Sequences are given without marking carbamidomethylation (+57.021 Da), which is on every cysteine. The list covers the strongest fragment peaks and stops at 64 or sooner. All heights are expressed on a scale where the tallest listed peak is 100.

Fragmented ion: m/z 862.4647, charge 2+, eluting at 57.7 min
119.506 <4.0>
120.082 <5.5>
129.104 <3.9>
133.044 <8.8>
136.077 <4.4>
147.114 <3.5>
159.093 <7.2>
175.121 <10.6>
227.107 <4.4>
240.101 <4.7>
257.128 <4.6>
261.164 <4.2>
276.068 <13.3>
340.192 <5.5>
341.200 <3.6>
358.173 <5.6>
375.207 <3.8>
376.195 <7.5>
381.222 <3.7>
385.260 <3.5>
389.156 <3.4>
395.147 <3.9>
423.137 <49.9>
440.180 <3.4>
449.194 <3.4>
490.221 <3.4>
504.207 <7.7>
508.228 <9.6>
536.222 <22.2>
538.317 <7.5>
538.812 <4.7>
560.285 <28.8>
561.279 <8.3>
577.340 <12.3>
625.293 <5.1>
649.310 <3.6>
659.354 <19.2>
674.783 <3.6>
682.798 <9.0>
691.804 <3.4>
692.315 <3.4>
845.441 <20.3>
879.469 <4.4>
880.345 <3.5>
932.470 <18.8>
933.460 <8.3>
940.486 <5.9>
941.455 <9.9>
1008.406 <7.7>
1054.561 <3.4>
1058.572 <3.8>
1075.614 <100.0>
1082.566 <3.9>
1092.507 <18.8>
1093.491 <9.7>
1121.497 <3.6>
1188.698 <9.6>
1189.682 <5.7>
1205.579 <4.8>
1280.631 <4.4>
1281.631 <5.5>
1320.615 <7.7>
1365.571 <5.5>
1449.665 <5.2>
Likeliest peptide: CDFLIPVQTQHPIR 99%
Modifications: only the fixed ones
Chemical formula: C77H122N22O21S
Monoisotopic mass: 1722.8876 Da
Precursor mass error: +15.8 ppm
Explained intensity: 41%
Bond coverage: 6 of 13
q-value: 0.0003
Protein's organism: Homo sapiens
Peptide ends: one end was not made by the enzyme
Order not shown by the fragments: C1-D2, P6-H11, P12-I13
Fragment assignments: 1075.614 y9, 423.137 b3, 536.222 b4, 276.068 b2, 175.121 y1, 508.228 a4, 1188.698 y10, 133.044 a1, 358.173 QTQ internal, 120.082 immonium F, 395.147 a3, 649.310 b5, 385.260 y3

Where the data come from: The sample is from Homo sapiens. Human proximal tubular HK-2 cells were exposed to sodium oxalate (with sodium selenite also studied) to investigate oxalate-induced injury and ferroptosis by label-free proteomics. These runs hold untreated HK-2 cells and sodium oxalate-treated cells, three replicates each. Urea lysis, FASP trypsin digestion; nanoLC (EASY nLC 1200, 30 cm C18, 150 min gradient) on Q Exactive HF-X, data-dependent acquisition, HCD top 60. Recorded for this sample: strain: HK-2; material: cells. Protease used: trypsin. The peptide ions were fragmented by HCD.